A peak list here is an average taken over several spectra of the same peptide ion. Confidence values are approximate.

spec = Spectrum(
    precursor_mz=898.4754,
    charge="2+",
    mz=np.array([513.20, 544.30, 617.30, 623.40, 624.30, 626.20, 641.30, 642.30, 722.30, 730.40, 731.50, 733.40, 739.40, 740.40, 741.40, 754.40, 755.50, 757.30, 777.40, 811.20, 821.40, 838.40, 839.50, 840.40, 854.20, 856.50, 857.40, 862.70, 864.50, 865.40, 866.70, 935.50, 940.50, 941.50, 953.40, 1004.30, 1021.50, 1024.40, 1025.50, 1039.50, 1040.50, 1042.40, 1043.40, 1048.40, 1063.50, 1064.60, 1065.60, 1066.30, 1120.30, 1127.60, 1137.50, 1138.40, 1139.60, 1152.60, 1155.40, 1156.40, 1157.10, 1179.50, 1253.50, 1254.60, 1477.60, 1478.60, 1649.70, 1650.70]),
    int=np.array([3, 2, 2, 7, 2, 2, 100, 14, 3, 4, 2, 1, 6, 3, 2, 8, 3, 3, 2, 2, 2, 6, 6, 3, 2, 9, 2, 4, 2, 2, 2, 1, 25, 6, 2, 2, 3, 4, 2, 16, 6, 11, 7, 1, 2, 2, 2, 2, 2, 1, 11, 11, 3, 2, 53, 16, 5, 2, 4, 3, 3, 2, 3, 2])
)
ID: DNAEITIVGELPPQTAK
Probability: 0.99
Also possible: n/a
Intensity explained: 78%
Organism: Escherichia coli
Residues the ladder does not order: D1-I5, T6-I7, G9-E10, P13-Q14, T15-A16
Annotation: 544.30 -> y5, 626.20 -> b6-H2O, 641.30 -> y6, 642.30 -> y6 M+1, 754.40 -> y7, 755.50 -> y7 M+1, 757.30 -> b7, 838.40 -> b8-H2O, 839.50 -> b8-NH3, 840.40 -> b8-NH3 M+1, 856.50 -> b8, 857.40 -> b8 M+1, 940.50 -> y9, 941.50 -> y9 M+1, 1021.50 -> y10-H2O, 1024.40 -> b10-H2O, 1039.50 -> y10, 1040.50 -> y10 M+1, 1042.40 -> b10, 1043.40 -> b10 M+1, 1137.50 -> b11-H2O, 1155.40 -> b11, 1156.40 -> b11 M+1, 1253.50 -> y12, 1254.60 -> y12 M+1, 1477.60 -> b14, 1478.60 -> b14 M+1, 1649.70 -> b16, 1650.70 -> b16 M+1

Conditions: The sample under study is from Escherichia coli. Fragmentation: CID. Low-resolution MS/MS; allow 0.5 m/z on fragment masses.